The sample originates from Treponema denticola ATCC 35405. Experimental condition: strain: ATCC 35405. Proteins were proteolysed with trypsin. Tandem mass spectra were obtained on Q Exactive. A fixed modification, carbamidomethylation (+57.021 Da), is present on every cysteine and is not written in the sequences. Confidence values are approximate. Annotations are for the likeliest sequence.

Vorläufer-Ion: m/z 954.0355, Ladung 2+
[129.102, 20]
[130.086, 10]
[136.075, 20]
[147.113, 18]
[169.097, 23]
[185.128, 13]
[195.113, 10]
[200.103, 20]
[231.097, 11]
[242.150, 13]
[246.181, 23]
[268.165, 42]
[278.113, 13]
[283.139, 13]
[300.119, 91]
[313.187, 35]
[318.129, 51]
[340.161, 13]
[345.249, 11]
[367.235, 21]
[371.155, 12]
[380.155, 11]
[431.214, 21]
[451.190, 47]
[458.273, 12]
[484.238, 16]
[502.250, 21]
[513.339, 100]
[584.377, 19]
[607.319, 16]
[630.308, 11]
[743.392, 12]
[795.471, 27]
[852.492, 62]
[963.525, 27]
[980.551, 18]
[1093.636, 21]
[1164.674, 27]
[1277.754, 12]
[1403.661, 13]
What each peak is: y1 +K 147.113, y2 +V 246.181, y3 +V 345.249, y5 +PA 513.339, y6 +A 584.377, y8 +PN 795.471, y9 +G 852.492, y10 +Q 980.551, y11 +I 1093.636, y12 +A 1164.674, y13 +L 1277.754, b3 +SSE(+14.02) 318.129, b4 +I 431.214, b5 +A 502.250, b6 +Q 630.308, b7 +L 743.392, y1-H2O 129.102, y1-NH3 130.086, y10-NH3 963.525, b3-H2O 300.119, b5-H2O 484.238, internal AP 169.097, internal IA 185.128, internal AQ 200.103, internal SE(+14.02) 231.097, internal QL 242.150, internal PAV 268.165, internal QGP 283.139, internal IAQ 313.187, internal GPNA 340.161, internal PAVV 367.235
Candidate: SSE(+14.02)IAQLAIQGPNAPAVVK, fairly confident
Formula: C84H143N23O27
Calculated mass: 1906.0524 Da
Precursor error: +2.1 ppm
Share of listed intensity explained: 84%
Bond coverage: 14 of 18
Source protein: aminomethyltransferase (gcvT, Q73M82)
Position in protein: 137-155
Species: Treponema denticola
Order not fixed by the main ion series: S1-E3, P12-N13, P15-A16